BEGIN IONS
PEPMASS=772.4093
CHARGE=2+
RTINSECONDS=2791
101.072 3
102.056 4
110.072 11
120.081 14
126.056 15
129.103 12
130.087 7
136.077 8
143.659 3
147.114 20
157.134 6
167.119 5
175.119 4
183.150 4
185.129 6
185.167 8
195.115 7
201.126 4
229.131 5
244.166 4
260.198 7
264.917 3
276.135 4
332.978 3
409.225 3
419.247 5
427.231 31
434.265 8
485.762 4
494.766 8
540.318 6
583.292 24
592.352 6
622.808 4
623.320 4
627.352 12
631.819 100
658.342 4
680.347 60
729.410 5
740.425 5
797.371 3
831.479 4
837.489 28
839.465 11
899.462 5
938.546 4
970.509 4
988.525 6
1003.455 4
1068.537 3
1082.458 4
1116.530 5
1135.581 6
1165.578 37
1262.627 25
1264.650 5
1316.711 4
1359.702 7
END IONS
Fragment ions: immonium E 102.056; y1-H2O 129.103; y1-NH3 130.087; immonium Y 136.077; y1 147.114; a2 157.134; b2-H2O 167.119; b2 185.129; internal PP 195.115; internal SL 201.126; y2 260.198; y4 434.265; y10(2+) 583.292; y11-H2O(2+) 622.808; y11(2+) 631.819; y12(2+) 680.347; y7 839.465; y9 1068.537; y10 1165.578; y11 1262.627; y12 1359.702
First choice: IAPPPNDYLESSLK (prob. 99%)
Modified residues: none
Error: +7.2 ppm
Explained intensity: 59%
Bonds covered: 8 of 13
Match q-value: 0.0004
Protein match: Mitochondrial import inner membrane translocase subunit TIM54 (TIM54, P47045)
Protein positions: 91-104
Taxon: Saccharomyces cerevisiae
Precursor neutral mass: 1542.804 Da
Termini: one end was not made by the enzyme

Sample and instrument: The sample is from Saccharomyces cerevisiae. Experimental condition: material: mitochondria; genotype: fmp40 deletion; method: Orbitrap Exploris 480, DDA positive mode. Protein digestion was performed with trypsin. Note that fragmentation was by HCD.